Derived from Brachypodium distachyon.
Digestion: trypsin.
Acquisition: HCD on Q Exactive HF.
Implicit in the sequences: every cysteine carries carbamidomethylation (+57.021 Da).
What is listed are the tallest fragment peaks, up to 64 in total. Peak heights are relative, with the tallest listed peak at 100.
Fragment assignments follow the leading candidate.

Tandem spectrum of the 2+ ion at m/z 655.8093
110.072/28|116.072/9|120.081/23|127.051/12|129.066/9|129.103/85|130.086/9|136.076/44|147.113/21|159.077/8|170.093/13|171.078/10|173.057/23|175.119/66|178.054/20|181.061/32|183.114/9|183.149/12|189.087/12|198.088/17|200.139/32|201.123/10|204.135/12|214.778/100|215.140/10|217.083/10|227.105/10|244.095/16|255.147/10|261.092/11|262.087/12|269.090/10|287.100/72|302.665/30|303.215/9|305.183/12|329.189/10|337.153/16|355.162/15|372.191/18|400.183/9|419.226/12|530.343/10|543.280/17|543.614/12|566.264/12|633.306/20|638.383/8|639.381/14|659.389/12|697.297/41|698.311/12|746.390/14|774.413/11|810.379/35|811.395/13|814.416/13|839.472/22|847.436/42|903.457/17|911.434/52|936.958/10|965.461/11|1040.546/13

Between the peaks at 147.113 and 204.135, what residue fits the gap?
The peaks are 57.022 apart, matching glycine (G) with residue mass 57.021.

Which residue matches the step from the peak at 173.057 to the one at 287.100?
Observed 114.043, residue mass 114.043, matched to asparagine (N).

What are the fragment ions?
147.113 y1; 204.135 y2; 305.183 y3; 419.226 y4; 566.264 y5; 697.297 y6; 810.379 y7; 911.434 y8; 173.057 b2; 287.100 b3; 400.183 b4; 129.103 y1-H2O; 130.086 y1-NH3; 633.306 y6-CH4SO; 746.390 y7-CH4SO; 847.436 y8-CH4SO; 269.090 b3-H2O; 372.191 a4

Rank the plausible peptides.
GDNITLMM[Oxidation]NTGK (very likely, 95%)